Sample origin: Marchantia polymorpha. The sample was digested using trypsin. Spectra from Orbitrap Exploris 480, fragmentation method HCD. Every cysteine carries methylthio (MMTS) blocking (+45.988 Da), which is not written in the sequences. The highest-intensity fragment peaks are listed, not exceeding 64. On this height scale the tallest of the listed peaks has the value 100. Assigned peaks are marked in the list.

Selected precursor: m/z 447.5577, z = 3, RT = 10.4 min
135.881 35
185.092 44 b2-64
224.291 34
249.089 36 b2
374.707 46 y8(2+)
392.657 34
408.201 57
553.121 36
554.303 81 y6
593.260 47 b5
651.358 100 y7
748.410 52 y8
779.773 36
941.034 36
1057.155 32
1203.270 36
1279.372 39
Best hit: TM(+15.99)TKDPPGGHGVK
Est. probability: 0.90
Mods: oxidation on M2 | Formula: C56H93N17O19S | Calculated monoisotopic mass: 1339.6554 Da | Matched intensity: 52% | Bond coverage: 4 of 12 | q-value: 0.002 | Protein match: aconitate hydratase (AXG93_1409s1050, A0A176WHX0) | Measured neutral mass: 1339.651 Da | Order taken from the database: T1-M2, T3-D5, G8-K13